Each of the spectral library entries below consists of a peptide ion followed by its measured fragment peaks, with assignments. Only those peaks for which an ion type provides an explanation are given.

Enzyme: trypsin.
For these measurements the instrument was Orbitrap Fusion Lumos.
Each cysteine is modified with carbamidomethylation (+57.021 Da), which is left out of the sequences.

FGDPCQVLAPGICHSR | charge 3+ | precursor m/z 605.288
155.0815 | 2 (internal-PG)
175.1192 | 2 (y1)
205.0973 | 3 (b2)
230.0959 | 2 (internal-PC-CO)
258.0912 | 5 (internal-PC)
262.1514 | 2 (y2)
268.1651 | 2 (internal-PGI)
289.0993 | 2 (internal-CQ)
320.1248 | 5 (b3)
386.1501 | 10 (internal-PCQ)
388.1649 | 2 (internal-CQV)
399.2109 | 4 (y3)
485.2191 | 9 (internal-PCQV)
559.2416 | 11 (y4)
577.2123 | 2 (b5)
598.3026 | 4 (internal-PCQVL)
672.3262 | 4 (y5)
705.2693 | 10 (b6)
729.3477 | 21 (y6)
804.3367 | 12 (b7)
809.3751 | 5 (y7-NH3)
826.4006 | 100 (y7)
880.4191 | 2 (y8-NH3)
897.4384 | 26 (y8)
917.4243 | 3 (b8)
1010.5214 | 18 (y9)
1109.5902 | 6 (y10)
1237.6428 | 2 (y11)
1494.7373 | 3 (y13)
Probability: 99%